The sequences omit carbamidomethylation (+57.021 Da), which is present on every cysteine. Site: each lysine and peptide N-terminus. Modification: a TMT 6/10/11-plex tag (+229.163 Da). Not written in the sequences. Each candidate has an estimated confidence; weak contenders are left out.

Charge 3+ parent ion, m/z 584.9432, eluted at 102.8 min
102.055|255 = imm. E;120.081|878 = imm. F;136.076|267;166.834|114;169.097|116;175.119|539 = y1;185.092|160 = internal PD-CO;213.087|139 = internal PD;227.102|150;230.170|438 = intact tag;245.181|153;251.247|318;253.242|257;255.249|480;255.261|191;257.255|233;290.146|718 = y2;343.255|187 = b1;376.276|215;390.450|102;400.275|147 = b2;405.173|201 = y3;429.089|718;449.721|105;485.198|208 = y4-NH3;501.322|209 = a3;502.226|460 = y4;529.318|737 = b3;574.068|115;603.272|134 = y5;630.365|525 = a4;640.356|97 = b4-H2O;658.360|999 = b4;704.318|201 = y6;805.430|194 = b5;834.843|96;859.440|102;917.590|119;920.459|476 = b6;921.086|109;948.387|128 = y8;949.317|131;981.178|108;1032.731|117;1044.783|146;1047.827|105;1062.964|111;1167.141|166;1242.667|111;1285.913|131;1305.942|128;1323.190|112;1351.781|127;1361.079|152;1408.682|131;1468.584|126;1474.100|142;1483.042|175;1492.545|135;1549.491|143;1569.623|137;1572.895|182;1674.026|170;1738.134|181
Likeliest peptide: LGEEFDETTPDDR
Conf.: secure, 99%
Alternatives: nothing close
Theoretical neutral mass: 1751.8053 Da
Share of listed intensity explained: 53%
Bond coverage: 12 of 12
Source protein: Cellular retinoic acid-binding protein 1 (A0A3Q2DP56)
Protein positions: 67-79
Organism: Cyprinodon variegatus
Residues whose order the peaks leave open: none

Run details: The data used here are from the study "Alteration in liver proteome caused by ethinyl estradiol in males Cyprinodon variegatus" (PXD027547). The sample was obtained from Cyprinodon variegatus. The protease used was trypsin. Analysis was carried out on LTQ Orbitrap Elite.